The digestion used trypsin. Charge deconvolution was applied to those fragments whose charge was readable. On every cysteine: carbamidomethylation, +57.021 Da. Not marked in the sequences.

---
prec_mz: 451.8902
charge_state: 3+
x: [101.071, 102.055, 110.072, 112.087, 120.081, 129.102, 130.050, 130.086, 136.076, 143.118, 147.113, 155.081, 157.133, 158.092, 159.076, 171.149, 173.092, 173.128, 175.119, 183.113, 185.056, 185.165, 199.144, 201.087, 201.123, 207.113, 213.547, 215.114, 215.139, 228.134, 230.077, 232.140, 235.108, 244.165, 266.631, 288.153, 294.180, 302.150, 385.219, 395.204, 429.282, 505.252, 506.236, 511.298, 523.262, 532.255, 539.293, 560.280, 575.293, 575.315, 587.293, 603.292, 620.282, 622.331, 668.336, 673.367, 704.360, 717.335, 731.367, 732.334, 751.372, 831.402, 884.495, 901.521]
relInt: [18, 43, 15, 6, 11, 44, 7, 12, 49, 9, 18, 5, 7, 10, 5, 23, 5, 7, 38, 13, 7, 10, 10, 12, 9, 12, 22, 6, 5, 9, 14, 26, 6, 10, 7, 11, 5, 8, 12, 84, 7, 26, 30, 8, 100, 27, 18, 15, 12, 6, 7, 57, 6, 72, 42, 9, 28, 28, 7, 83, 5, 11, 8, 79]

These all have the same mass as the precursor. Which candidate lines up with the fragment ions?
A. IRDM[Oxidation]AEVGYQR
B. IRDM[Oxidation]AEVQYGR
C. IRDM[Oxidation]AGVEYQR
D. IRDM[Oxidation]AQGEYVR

Selected: B, IRDM[Oxidation]AEVQYGR.

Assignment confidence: 0.99
Interpreted peaks: y4 = 523.262, y3 = 395.204, b6 = 732.334, y5 = 622.331, b5 = 603.292, immonium Y = 136.076, immonium E = 102.055, b6-CH4SO = 668.336, y1 = 175.119, y4-NH3 = 506.236, b4 = 532.255, y4-H2O = 505.252, y2 = 232.140, b5-CH4SO = 539.293, immonium Q = 101.071, int. AE = 201.087, a5 = 575.293, b3 = 385.219, b7 = 831.402, y1-NH3 = 158.092, int. VQ = 228.134, b5++ = 302.150, b4++ = 266.631, y2-NH3 = 215.114, immonium R-NH3 = 112.087, int. AE-CO = 173.092, y6 = 751.372